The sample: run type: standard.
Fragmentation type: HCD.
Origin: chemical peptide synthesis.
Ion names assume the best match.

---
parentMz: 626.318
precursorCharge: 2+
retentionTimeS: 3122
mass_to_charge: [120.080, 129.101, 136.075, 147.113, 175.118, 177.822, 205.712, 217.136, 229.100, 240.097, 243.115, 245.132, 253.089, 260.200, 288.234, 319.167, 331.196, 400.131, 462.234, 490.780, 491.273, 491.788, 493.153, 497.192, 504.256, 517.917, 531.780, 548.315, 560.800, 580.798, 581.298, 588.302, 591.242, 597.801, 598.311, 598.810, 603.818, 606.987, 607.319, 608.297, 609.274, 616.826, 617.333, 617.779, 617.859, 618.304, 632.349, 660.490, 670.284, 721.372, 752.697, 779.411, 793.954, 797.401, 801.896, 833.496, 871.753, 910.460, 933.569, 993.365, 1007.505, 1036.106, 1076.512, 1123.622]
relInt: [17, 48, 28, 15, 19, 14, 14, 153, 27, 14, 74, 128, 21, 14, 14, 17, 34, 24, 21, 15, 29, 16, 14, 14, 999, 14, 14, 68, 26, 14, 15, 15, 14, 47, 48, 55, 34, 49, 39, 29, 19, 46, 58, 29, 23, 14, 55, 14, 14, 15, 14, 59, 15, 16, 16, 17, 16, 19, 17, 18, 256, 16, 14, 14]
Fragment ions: {"147.113": "y1 +K", "331.196": "y3 +PS", "462.234": "y4 +M", "632.349": "y6 +GI", "779.411": "y7 +F", "910.460": "y8 +M", "1007.505": "y9 +P", "504.256": "y9^2", "560.800": "y10^2 +L", "245.132": "b2 +ML", "129.101": "y1-H2O", "217.136": "a2", "229.100": "int PM", "120.080": "Imm-F"}
Best hit: MLPMFGIMPSK
Reliability: 0.99
Could also be: none
Explained intensity: 61%
Bond coverage: 8 of 10
Neutral mass: 1250.621 Da
Order not fixed by the main ion series: G6-I7, P9-S10